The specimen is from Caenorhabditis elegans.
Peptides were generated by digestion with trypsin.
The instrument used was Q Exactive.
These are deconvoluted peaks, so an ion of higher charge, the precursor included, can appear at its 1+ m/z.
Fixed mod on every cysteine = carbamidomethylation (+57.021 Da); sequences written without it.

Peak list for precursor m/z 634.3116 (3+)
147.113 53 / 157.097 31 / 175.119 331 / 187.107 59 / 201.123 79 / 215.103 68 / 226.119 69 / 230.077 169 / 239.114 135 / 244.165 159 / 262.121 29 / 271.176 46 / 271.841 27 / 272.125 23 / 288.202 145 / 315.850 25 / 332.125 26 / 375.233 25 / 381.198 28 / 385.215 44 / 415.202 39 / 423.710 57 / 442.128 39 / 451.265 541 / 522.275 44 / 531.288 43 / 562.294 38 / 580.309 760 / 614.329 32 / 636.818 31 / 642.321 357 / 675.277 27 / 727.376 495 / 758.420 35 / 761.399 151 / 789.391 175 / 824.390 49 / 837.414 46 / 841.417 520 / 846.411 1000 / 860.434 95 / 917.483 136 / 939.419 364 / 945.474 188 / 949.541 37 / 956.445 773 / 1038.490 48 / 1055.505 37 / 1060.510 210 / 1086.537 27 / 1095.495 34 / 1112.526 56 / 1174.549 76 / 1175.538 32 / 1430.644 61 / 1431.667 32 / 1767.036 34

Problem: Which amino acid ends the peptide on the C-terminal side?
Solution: It is arginine (R).

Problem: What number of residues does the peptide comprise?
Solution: 15 residues long.

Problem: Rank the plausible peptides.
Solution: N(+0.98)LREQFGVDNFEYLR - probable, 85%

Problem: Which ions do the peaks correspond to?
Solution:
157.097: int GV
175.119: y1
187.107: int VD-CO
201.123: a2
215.103: int VD
230.077: int DN
271.176: y2-NH3
272.125: int GVD
288.202: y2
385.215: b3
415.202: b7-NH3^2
423.710: b7^2
451.265: y3
562.294: y4-H2O
580.309: y4
614.329: a5
642.321: b5
727.376: y5
789.391: b6
824.390: y6-NH3
841.417: y6
846.411: b7
917.483: a8
939.419: y7-NH3
945.474: b8
956.445: y7
1038.490: y8-NH3
1055.505: y8
1060.510: b9
1095.495: y9-NH3
1112.526: y9
1174.549: b10

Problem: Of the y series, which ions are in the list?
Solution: y1, y2, y3, y4, y5, y6, y7, y8 and y9.

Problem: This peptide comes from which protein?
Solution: 1-phosphatidylinositol-5-phosphate 4-kinase (ppk-2, Q9BL73), residues 94 to 108.